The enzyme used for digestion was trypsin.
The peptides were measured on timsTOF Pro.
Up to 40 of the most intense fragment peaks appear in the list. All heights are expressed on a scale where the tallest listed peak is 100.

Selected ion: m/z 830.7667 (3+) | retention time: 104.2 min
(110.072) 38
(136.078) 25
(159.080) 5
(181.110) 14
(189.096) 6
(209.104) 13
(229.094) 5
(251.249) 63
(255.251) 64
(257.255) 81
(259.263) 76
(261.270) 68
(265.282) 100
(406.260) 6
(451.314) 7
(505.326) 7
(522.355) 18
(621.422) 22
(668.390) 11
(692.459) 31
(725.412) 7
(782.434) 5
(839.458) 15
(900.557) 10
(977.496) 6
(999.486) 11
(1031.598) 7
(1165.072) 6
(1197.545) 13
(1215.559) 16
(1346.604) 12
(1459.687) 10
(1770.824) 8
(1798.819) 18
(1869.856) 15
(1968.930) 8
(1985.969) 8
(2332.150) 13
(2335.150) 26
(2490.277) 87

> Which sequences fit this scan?
[TMTpro]-TVYGGGC[Carbamidomethyl]SEMLMAHAVAK[TMTpro] [0.99]

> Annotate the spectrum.
110.072 H immonium; 136.078 Y immonium; 406.260 b1; 451.314 y1; 505.326 b2; 522.355 y2; 621.422 y3; 668.390 b3; 692.459 y4; 725.412 b4; 782.434 b5; 839.458 b6; 900.557 y6; 999.486 b7; 1031.598 y7; 1197.545 b9-18; 1215.559 b9; 1346.604 b10; 1459.687 b11; 1770.824 a14; 1798.819 b14; 1869.856 b15; 1968.930 b16; 1985.969 y16; 2490.277 precursor

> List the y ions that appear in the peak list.
y1, y2, y3, y4, y6, y7 and y16.

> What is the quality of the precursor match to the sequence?
Theory gives m/z 830.7648; the error is then +2.3 ppm.

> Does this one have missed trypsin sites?
No.

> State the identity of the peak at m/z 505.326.
The peak at m/z 505.326 is the ion b2, which here means the first 2 residues (TV), charge 1+.